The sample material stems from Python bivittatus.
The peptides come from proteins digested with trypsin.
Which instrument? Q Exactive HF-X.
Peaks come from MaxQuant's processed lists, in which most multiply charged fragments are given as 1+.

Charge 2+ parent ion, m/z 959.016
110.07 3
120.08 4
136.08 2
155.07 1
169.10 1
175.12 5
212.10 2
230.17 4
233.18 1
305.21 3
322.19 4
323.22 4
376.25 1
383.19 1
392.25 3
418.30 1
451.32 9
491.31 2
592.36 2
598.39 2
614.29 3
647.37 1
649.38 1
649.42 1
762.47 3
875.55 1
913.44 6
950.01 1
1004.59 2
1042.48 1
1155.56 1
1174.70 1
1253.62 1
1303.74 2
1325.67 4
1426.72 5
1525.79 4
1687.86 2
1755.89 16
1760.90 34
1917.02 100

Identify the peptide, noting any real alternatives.
(tmtpro)-SVTGLIEGLEYEFR
Confidence: almost certain

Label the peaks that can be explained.
120.08 is immonium F, 136.08 is immonium Y, 175.12 is y1, 305.21 is intact tag, 322.19 is y2, 392.25 is b1, 491.31 is b2, 592.36 is b3, 614.29 is y4, 649.38 is b4, 762.47 is b5, 875.55 is b6, 913.44 is y7, 950.01 is p-H2O²⁺, 1004.59 is b7, 1042.48 is y8, 1155.56 is y9, 1174.70 is b9, 1303.74 is b10, 1325.67 is y11, 1426.72 is y12, 1525.79 is y13, 1917.02 is p

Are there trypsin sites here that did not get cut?
It has none.

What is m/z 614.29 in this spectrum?
At m/z 614.29: y4, corresponding to the last 4 residues (YEFR), charge 1+.